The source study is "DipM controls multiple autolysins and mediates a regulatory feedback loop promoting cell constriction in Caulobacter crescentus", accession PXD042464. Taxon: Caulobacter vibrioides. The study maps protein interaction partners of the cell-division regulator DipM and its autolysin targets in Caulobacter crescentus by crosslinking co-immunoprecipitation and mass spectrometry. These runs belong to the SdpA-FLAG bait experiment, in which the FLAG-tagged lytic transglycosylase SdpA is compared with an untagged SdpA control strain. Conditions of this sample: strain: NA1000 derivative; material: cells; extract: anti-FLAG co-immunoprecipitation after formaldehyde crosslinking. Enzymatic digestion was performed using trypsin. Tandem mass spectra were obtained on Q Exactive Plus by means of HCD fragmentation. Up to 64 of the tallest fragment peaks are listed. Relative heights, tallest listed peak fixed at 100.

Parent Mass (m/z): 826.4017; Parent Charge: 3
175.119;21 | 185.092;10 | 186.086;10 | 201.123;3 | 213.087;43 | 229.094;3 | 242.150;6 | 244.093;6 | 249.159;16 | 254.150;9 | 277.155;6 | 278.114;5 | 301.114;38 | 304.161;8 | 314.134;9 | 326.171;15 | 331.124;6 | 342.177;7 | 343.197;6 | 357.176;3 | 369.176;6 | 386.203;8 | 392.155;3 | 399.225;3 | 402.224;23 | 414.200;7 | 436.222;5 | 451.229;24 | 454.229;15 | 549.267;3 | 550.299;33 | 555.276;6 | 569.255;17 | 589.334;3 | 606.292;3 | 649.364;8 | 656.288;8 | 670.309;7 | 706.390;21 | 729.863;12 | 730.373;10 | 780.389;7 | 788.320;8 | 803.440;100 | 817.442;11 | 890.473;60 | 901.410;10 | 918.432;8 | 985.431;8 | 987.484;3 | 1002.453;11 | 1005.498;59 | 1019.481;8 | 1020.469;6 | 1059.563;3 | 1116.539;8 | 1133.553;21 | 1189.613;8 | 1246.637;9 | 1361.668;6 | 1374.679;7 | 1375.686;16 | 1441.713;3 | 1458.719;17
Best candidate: ANDLYNNLTPDLQDSPGVVFER (99%)
PTMs: none | Calculated monoisotopic mass: 2476.1870 Da | Precursor error: -1.5 ppm | Explained intensity: 86% | Cleavages seen: 17 of 21 | From protein: Soluble lytic murein transglycosylase SdpA (sdpA, A0A0H3C7P1) | Position in protein: 250-271 | Organism: Caulobacter vibrioides | Measured neutral mass: 2476.183 Da | Specificity: one end was not made by the enzyme | Order not shown by the fragments: A1-N2, Y5-L8
Identified fragments:
mz,ion
803.44,y7
890.47,y8
1005.50,y9
213.09,int. PD
301.11,b3
550.30,y4
451.23,y3
402.22,y7++
1133.55,y10
706.39,y6
175.12,y1
1458.72,y13
569.26,int. PDLQD
249.16,int. LY-CO
454.23,int. PDLQ
326.17,int. PDL
729.86,y13++
1002.45,b9-NH3
901.41,b8-NH3
185.09,int. SP
186.09,b2
314.13,int. TPD
1246.64,y11
254.15,int. PGV
386.20,a4
1019.48,b9
918.43,b8
656.29,int. PDLQDS
788.32,b7-NH3
1116.54,b10
304.16,y2
649.36,y5
414.20,b4
780.39,y14++
342.18,int. NNL
244.09,int. QD
331.12,int. QDS
277.16,int. LY
242.15,int. LQ
1361.67,y12
278.11,int. YN
357.18,int. DLQ
987.48,y9-H2O
392.16,int. YNN
229.09,int. NN